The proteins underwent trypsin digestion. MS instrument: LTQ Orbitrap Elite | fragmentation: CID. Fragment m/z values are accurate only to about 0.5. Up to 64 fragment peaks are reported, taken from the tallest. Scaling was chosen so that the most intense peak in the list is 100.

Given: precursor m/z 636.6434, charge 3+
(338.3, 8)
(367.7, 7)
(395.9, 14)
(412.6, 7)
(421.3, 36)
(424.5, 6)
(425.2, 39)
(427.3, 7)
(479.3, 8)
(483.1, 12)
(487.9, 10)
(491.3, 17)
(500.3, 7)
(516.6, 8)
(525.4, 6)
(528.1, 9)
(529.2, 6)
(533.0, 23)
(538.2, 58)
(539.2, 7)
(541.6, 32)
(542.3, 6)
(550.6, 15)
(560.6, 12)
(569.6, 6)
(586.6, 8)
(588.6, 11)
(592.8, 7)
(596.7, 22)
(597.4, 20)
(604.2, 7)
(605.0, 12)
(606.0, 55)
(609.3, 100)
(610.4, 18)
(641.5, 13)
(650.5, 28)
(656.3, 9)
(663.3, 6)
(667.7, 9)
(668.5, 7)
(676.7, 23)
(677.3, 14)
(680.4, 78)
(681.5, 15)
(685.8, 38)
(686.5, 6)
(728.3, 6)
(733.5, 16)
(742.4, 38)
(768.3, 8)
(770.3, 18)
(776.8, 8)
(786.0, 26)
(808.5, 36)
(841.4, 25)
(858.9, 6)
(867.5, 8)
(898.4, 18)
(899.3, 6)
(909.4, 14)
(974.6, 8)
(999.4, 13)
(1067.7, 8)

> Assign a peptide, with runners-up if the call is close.
GGC(cam)RPQNAGTTQAALSYR
Confidence in the match: high
Other possibilities: none found

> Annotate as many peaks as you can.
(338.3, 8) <y2>
(367.7, 7) <none>
(395.9, 14) <none>
(412.6, 7) <none>
(421.3, 36) <b8 2+>
(424.5, 6) <none>
(425.2, 39) <y3>
(427.3, 7) <none>
(479.3, 8) <none>
(483.1, 12) <none>
(487.9, 10) <none>
(491.3, 17) <b10-H2O 2+>
(500.3, 7) <none>
(516.6, 8) <none>
(525.4, 6) <none>
(528.1, 9) <b5>
(529.2, 6) <none>
(533.0, 23) <none>
(538.2, 58) <y4>
(539.2, 7) <y4 isotope>
(541.6, 32) <none>
(542.3, 6) <none>
(550.6, 15) <none>
(560.6, 12) <none>
(569.6, 6) <none>
(586.6, 8) <none>
(588.6, 11) <none>
(592.8, 7) <none>
(596.7, 22) <none>
(597.4, 20) <none>
(604.2, 7) <none>
(605.0, 12) <none>
(606.0, 55) <b12-H2O 2+>
(609.3, 100) <y5>
(610.4, 18) <y5 isotope>
(641.5, 13) <b13-H2O 2+>
(650.5, 28) <b13 2+>
(656.3, 9) <b6>
(663.3, 6) <y6-NH3>
(667.7, 9) <none>
(668.5, 7) <none>
(676.7, 23) <none>
(677.3, 14) <none>
(680.4, 78) <y6>
(681.5, 15) <y6 isotope>
(685.8, 38) <b14 2+>
(686.5, 6) <none>
(728.3, 6) <none>
(733.5, 16) <b15-H2O 2+>
(742.4, 38) <b15 2+>
(768.3, 8) <none>
(770.3, 18) <b7>
(776.8, 8) <b16-H2O 2+>
(786.0, 26) <b16 2+>
(808.5, 36) <y7>
(841.4, 25) <b8>
(858.9, 6) <none>
(867.5, 8) <b17 2+>
(898.4, 18) <b9>
(899.3, 6) <b9 isotope>
(909.4, 14) <y8>
(974.6, 8) <none>
(999.4, 13) <b10>
(1067.7, 8) <y10>

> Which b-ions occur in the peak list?
b5, b6, b7, b8, b9, b10, b13, b14, b15, b16 and b17.

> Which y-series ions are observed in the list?
y2, y3, y4, y5, y6, y7, y8 and y10.

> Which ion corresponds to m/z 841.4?
The signal at m/z 841.4 corresponds to b8, namely the first 8 residues (GGCRPQNA), charge 1+.